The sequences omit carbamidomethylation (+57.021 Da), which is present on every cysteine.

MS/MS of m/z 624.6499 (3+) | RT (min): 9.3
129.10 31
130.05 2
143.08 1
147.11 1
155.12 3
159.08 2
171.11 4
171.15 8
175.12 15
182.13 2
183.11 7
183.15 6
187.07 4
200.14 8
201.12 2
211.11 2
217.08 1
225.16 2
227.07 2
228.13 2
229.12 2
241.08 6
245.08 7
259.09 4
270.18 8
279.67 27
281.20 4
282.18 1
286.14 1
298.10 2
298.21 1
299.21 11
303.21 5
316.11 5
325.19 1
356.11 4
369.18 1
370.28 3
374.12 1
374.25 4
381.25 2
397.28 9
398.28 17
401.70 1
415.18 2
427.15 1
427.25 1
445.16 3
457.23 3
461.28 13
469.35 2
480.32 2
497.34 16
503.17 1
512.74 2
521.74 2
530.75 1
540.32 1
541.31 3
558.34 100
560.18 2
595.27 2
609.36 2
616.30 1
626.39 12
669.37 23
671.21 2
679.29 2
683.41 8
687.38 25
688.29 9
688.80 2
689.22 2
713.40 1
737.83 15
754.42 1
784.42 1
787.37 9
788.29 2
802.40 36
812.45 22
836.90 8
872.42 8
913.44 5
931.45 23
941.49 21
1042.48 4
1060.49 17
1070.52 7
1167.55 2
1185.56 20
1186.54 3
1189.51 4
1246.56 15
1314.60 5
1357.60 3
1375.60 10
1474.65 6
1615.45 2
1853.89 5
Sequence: KAVVVEGEEEDEPSAKR (prob. 0.99)
Modifications: none | Molecular formula: C78H130N22O31 | Intensity explained: 84% | Protein match: Protein HIR (SMACR_07126, A0A8S8ZRG7) | Protein positions: 562-578 | Species: Sordaria macrospora | Observed mass: 1870.928 Da | Order taken from the database: none
Fragment assignments:
- y5, 558.34
- y7, 802.40
- y5^2, 279.67
- y6, 687.38
- y8, 931.45
- y6-H2O, 669.37
- b8, 812.45
- b9, 941.49
- b11, 1185.56
- y9, 1060.49
- b4, 398.28
- b5, 497.34
- y13^2, 737.83
- y11, 1246.56
- y1, 175.12
- y4, 461.28
- b6, 626.39
- b3, 299.21
- y12, 1375.60
- y14^2, 787.37
- b7, 683.41
- int(AVV), 270.18
- y15^2, 836.90
- b2, 200.14
- y16^2, 872.42
- int(ED), 245.08
- b2-NH3, 183.11
- int(EE-H2O), 241.08
- y13, 1474.65
- b12, 1314.60
- y2, 303.21
- int(EGE), 316.11
- y8-H2O, 913.44
- int(EG), 187.07
- b3-H2O, 281.20
- int(EED-H2O), 356.11
- int(EE), 259.09
- int(AV), 171.11
- y9-H2O, 1042.48
- y3, 374.25
- y5-NH3, 541.31
- a4, 370.28
- y12-H2O, 1357.60
- y8-H2O^2, 457.23
- int(EGEE), 445.16
- int(EGE-H2O), 298.10
- y12-H2O^2, 679.29
- int(SA), 159.08
- int(VE), 229.12
- int(ED-H2O), 227.07
- b4-NH3, 381.25
- y10^2, 595.27
- a5, 469.35
- b11-H2O, 1167.55
- y9-H2O^2, 521.74
- b2-H2O, 182.13
- int(VEGE), 415.18
- int(VE-CO), 201.12
- b6-NH3, 609.36
- b5-NH3, 480.32
- int(VE-H2O), 211.11
- int(EED), 374.12
- y7^2, 401.70
- b3-NH3, 282.18
- y5-H2O, 540.32
- y9^2, 530.75
- int(VEG), 286.14
- int(VVV), 298.21
- int(VVVE), 427.25

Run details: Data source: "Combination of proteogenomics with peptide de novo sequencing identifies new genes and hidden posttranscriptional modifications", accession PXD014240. Species: Sordaria macrospora. The sample: strain: R19027 (wild type); genotype: wild type; genome: PRJNA391581; material: mycelium; time: 7 days; medium: BMM liquid medium; method: trypsin digestion, pH 8. The enzyme used for digestion was trypsin.